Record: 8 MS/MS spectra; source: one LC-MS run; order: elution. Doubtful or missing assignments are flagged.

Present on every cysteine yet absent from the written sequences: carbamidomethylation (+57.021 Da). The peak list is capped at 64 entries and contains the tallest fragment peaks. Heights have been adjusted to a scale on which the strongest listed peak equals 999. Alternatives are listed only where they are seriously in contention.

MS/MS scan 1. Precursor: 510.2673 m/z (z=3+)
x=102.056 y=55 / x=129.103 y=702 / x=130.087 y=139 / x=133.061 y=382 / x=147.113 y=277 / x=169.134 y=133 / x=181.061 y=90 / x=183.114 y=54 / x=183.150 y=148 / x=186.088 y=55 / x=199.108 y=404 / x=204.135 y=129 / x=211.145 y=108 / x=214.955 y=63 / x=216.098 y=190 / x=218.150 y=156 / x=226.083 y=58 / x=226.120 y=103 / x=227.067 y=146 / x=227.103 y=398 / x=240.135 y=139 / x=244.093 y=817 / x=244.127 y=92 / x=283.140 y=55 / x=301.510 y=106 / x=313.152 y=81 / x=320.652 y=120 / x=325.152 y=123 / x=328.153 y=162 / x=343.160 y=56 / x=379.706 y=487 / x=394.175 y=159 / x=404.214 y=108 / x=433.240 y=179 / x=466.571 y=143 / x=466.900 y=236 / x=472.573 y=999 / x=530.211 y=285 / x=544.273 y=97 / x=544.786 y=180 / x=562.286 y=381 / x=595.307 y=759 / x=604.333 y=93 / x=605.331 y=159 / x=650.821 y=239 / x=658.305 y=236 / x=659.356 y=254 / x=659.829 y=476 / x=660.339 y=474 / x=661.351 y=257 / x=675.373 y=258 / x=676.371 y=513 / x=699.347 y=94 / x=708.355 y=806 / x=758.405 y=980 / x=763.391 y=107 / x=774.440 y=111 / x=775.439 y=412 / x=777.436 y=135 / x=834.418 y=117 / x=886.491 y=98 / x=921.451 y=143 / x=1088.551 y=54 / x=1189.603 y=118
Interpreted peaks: 147.11 -> y1 +K, 218.15 -> y2 +A, 433.24 -> y4 +SQ, 562.29 -> y5 +E, 661.35 -> y6 +V, 758.41 -> y7 +P, 379.71 -> y7^2, 1088.55 -> y10 +SDK, 544.79 -> y10^2, 1189.60 -> y11 +T, 595.31 -> y11^2, 659.83 -> y12^2 +E, 708.36 -> y13^2 +P, 472.57 -> y13^3, 211.15 -> b2 +IP, 129.10 -> y1-18, 130.09 -> y1-17, 544.27 -> y5-18, 650.82 -> y12-18^2, 699.35 -> y13-18^2, 183.15 -> a2, 328.15 -> internal PET, 530.21 -> internal PETSD, 658.31 -> internal PETSDK, 102.06 -> Imm-E
ID: IPETSDKPVESQAK
Reliability: almost certain, 99%
Alternative assignments: -

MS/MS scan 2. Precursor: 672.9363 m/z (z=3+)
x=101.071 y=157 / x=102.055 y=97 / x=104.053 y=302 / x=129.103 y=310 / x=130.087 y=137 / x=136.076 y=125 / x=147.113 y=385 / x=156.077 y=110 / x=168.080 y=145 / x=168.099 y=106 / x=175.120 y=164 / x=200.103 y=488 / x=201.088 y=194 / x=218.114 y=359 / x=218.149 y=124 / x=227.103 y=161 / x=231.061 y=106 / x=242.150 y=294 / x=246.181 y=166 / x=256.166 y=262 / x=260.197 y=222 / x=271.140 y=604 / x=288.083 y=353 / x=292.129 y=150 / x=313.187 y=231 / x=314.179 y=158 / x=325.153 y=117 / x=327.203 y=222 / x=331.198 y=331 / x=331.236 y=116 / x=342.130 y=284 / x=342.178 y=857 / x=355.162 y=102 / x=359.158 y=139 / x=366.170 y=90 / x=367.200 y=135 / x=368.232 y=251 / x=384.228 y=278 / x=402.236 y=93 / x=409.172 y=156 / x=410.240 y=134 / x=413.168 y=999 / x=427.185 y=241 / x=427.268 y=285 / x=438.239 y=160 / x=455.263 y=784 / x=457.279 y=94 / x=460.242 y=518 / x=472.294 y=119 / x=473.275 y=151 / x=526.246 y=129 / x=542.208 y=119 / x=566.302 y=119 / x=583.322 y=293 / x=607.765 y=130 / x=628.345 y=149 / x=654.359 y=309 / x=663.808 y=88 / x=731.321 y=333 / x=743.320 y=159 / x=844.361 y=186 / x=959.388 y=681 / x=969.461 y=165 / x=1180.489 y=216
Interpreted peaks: 147.11 -> y1 +K, 731.32 -> y7, 366.17 -> y7^2, 607.77 -> y11^2, 129.10 -> y1-18, 130.09 -> y1-17, 101.07 -> Imm-Q, 102.06 -> Imm-E
ID: TCPEDAEPEQEPEGDGEK
Reliability: about even, 60%
Alternative assignments: -

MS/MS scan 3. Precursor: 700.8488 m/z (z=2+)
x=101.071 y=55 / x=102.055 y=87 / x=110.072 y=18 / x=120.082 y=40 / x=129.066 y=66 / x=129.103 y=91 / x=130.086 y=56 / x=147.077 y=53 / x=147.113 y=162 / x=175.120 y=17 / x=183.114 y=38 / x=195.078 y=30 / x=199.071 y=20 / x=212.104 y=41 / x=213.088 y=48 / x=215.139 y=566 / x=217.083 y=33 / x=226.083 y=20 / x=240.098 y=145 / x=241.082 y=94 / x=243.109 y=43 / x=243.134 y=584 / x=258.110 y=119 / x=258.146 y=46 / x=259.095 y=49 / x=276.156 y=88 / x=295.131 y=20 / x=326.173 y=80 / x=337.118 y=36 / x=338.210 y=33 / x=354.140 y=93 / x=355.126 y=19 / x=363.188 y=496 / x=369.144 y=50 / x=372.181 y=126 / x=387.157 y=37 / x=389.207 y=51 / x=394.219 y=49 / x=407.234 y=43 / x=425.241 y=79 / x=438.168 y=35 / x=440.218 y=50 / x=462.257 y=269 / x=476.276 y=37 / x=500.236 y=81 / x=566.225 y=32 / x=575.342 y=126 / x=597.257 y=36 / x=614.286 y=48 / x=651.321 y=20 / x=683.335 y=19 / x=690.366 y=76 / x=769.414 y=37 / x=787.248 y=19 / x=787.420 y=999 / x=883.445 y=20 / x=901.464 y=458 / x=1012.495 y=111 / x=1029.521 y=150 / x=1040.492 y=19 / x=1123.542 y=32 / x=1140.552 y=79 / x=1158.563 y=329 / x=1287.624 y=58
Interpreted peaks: 147.11 -> y1 +K, 276.16 -> y2 +E, 363.19 -> y3 +S, 462.26 -> y4 +V, 575.34 -> y5 +I, 690.37 -> y6 +D, 787.42 -> y7 +P, 394.22 -> y7^2, 901.46 -> y8 +N, 1029.52 -> y9 +Q, 1158.56 -> y10 +E, 243.13 -> b2 +LE, 372.18 -> b3 +E, 500.24 -> b4 +Q, 129.10 -> y1-18, 130.09 -> y1-17, 258.15 -> y2-18, 769.41 -> y7-18, 1012.50 -> y9-17, 1140.55 -> y10-18, 597.26 -> b5-17, 215.14 -> a2, 199.07 -> internal SE-18, 212.10 -> internal NP, 213.09 -> internal PD, 217.08 -> internal SE, 240.10 -> internal EQ-18, 241.08 -> internal EE-18, 243.11 -> internal QN, 258.11 -> internal EQ, 259.10 -> internal EE, 326.17 -> internal PDI, 425.24 -> internal PDIV, 440.22 -> internal NPDI, 101.07 -> Imm-Q, 102.06 -> Imm-E
ID: LEEQNPDIVSEK
Reliability: almost certain, 99%
Alternative assignments: -

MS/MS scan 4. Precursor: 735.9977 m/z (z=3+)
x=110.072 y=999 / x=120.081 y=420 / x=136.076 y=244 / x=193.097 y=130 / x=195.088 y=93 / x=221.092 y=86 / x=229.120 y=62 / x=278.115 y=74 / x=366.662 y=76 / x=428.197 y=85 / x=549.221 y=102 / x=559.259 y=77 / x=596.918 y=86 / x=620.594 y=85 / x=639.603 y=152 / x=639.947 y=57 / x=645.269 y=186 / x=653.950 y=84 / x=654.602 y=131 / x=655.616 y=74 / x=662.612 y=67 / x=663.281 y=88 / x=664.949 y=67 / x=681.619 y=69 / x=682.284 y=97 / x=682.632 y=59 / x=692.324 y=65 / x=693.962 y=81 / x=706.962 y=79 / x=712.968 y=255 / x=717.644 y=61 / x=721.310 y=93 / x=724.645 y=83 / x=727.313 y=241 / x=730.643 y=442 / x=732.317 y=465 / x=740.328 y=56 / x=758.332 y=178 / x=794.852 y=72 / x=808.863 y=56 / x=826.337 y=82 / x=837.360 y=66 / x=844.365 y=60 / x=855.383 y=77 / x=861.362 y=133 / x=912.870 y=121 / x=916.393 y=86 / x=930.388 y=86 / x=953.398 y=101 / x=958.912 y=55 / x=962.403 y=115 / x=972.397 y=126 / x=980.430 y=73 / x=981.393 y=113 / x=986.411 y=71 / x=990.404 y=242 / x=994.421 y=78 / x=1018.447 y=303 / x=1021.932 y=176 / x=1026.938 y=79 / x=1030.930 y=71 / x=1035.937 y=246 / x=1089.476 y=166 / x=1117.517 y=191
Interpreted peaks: 732.32 -> y6, 366.66 -> y6^2, 861.36 -> y7 +E, 990.40 -> y8 +E, 1089.48 -> y9 +V, 758.33 -> b6, 855.38 -> b7 +P, 428.20 -> b7^2, 1018.45 -> b8 +Y, 1117.52 -> b9 +V, 559.26 -> b9^2, 972.40 -> y8-18, 740.33 -> b6-18, 136.08 -> Imm-Y
ID: LREEDDPYVVEEPSDEER
Reliability: highly likely, 90%
Alternative assignments: -

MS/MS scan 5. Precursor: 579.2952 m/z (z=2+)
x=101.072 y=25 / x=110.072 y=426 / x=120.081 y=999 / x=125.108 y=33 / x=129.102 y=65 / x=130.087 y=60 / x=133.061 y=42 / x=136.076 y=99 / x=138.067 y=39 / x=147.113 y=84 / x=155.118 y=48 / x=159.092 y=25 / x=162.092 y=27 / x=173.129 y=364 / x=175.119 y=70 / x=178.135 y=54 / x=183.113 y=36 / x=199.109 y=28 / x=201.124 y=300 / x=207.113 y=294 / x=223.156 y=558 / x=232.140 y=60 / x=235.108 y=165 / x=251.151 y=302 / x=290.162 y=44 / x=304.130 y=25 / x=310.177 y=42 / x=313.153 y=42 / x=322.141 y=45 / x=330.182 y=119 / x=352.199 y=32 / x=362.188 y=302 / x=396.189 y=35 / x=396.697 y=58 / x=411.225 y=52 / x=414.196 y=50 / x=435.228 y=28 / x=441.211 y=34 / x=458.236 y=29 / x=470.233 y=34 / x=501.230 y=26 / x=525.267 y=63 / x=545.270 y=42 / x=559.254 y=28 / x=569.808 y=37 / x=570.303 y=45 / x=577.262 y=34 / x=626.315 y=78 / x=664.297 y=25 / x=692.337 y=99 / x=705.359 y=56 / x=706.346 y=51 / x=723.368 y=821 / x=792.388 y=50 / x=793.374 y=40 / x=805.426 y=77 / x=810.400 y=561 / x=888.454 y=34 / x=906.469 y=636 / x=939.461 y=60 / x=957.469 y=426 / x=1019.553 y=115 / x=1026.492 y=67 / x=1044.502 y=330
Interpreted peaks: 147.11 -> y1 +K, 310.18 -> y2 +Y, 411.23 -> y3 +T, 525.27 -> y4 +N, 626.32 -> y5 +T, 723.37 -> y6 +P, 362.19 -> y6^2, 810.40 -> y7 +S, 957.47 -> y8 +F, 1044.50 -> y9 +S, 201.12 -> b2 +LS, 435.23 -> b4 +FS, 129.10 -> y1-18, 130.09 -> y1-17, 705.36 -> y6-18, 706.35 -> y6-17, 792.39 -> y7-18, 793.37 -> y7-17, 396.70 -> y7-18^2, 939.46 -> y8-18, 470.23 -> y8-18^2, 1026.49 -> y9-18, 183.11 -> b2-18, 330.18 -> b3-18, 173.13 -> a2, 199.11 -> internal PT, 207.11 -> internal SF-28, 235.11 -> internal SF, 304.13 -> internal SFS-18, 313.15 -> internal PTN, 322.14 -> internal SFS, 414.20 -> internal PTNT, 577.26 -> internal PTNTY, 120.08 -> Imm-F, 136.08 -> Imm-Y
ID: LSFSPTNTYK
Reliability: almost certain, 99%
Alternative assignments: -

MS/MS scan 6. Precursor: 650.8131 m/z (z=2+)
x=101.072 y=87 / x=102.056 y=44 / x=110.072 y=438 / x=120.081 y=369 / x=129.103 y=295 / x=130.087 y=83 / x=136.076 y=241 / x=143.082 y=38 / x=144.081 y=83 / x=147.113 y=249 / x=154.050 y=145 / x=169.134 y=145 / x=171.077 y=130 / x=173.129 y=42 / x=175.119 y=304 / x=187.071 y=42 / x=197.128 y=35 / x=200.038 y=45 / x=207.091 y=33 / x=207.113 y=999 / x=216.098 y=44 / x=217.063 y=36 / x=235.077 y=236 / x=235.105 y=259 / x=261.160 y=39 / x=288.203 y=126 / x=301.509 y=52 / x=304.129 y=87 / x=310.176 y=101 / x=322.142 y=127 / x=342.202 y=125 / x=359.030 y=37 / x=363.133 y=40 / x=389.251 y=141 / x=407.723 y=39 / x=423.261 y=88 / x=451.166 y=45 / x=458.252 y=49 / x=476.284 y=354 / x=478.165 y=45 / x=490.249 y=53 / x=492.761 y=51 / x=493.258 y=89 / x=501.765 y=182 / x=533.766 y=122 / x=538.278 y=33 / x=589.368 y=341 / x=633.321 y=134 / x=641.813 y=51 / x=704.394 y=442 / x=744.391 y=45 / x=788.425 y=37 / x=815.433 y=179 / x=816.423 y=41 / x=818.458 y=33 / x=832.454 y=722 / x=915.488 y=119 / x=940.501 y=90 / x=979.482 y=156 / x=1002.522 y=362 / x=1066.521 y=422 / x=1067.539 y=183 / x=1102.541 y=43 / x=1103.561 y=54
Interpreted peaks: 175.12 -> y1 +R, 288.20 -> y2 +I, 389.25 -> y3 +T, 476.28 -> y4 +S, 589.37 -> y5 +L, 704.39 -> y6 +D, 832.45 -> y7 +Q, 979.48 -> y8 +M[+15.9949], 490.25 -> y8^2, 1066.52 -> y9 +S, 533.77 -> y9^2, 235.11 -> b2 +SF, 322.14 -> b3 +S, 815.43 -> y7-17, 407.72 -> y7-18^2, 915.49 -> y8-64, 458.25 -> y8-64^2, 1002.52 -> y9-64, 501.77 -> y9-64^2, 304.13 -> b3-18, 451.17 -> b4-18, 207.11 -> a2, 641.81 -> prec-18^2, 217.06 -> internal SM[+15.9949]-18, 235.08 -> internal SM[+15.9949], 363.13 -> internal SM[+15.9949]Q, 101.07 -> Imm-Q, 120.08 -> Imm-F
ID: SFSM[+15.9949]QDLSTIR
Reliability: almost certain, 99%
Alternative assignments: -

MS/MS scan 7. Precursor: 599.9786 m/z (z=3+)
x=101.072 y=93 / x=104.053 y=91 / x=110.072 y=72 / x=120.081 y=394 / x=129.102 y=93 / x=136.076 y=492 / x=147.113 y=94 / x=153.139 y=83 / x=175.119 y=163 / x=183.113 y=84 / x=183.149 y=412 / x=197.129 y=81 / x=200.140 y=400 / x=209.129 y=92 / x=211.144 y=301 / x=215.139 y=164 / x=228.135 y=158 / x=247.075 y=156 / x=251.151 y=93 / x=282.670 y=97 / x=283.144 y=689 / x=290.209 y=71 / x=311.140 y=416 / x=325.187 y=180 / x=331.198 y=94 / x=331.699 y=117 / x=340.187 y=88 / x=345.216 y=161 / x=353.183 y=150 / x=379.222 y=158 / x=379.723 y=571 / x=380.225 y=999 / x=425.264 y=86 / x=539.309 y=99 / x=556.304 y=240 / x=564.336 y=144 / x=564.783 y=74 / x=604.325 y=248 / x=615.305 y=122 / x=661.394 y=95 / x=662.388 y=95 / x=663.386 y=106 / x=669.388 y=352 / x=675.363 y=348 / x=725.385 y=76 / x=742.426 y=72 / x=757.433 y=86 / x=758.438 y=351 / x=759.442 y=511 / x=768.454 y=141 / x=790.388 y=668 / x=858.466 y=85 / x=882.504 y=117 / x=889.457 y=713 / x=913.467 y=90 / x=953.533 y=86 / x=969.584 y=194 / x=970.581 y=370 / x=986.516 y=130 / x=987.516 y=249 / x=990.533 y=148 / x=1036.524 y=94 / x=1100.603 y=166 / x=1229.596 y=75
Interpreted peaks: 175.12 -> y1 +R, 539.31 -> y4 +HIN, 725.39 -> y5 +W, 913.47 -> y7 +ST, 564.78 -> y9^2 +NT, 1229.60 -> y10 +T, 615.31 -> y10^2, 353.18 -> b3-18, 215.14 -> a2, 101.07 -> Imm-Q, 110.07 -> Imm-H
ID: EIQVVTNTSTWHINR
Reliability: highly likely, 90%
Alternative assignments: -

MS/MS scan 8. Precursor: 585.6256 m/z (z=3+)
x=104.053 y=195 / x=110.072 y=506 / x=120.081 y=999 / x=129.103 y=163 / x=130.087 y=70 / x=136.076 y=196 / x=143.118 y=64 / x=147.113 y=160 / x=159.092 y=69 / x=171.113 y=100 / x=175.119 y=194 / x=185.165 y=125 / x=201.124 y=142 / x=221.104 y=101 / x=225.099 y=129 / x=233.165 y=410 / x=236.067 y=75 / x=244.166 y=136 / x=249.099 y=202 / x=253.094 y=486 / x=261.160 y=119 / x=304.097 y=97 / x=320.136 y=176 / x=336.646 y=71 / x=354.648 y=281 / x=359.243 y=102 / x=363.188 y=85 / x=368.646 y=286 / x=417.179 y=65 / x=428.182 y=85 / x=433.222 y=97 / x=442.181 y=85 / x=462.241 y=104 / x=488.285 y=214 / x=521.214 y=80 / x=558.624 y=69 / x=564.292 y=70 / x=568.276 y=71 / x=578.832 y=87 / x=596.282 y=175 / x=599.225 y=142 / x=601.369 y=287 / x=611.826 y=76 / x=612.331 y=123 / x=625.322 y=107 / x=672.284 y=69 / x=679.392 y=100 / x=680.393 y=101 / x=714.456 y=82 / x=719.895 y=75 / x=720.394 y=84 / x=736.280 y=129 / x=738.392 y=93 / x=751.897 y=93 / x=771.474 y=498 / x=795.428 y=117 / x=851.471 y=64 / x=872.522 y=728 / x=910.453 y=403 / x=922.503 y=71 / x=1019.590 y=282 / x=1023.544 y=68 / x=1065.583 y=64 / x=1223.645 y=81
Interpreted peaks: 175.12 -> y1 +R, 359.24 -> y3 +IA, 488.29 -> y4 +E, 601.37 -> y5 +L, 714.46 -> y6 +L, 771.47 -> y7 +G, 872.52 -> y8 +T, 1019.59 -> y9 +F, 578.83 -> y10^2 +H, 751.90 -> y13^2 +M[+15.9949]AQ, 253.09 -> b2 +DH, 599.23 -> b5 +M[+15.9949]AQ, 736.28 -> b6 +H, 368.65 -> b6^2, 442.18 -> b7^2 +F, 521.21 -> b9^2 +TG, 719.90 -> y13-64^2, 672.28 -> b6-64, 225.10 -> a2, 564.29 -> prec-64^3, 143.12 -> internal GL-28, 171.11 -> internal GL, 104.05 -> Imm-M, 110.07 -> Imm-H, 120.08 -> Imm-F, 720.39 -> y13-64^2 M+1
ID: DHM[+15.9949]AQHFTGLLEIAR
Reliability: almost certain, 99%
Alternative assignments: -

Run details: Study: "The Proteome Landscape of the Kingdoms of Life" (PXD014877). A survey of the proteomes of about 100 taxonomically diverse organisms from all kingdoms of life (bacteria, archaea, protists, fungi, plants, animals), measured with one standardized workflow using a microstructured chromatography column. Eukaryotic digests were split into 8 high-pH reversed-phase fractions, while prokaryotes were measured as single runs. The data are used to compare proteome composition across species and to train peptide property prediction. The sample: organism: Gallus gallus; fraction: high-pH fraction 7. Proteins were digested with trypsin. Fragmentation: HCD; instrument: Q Exactive.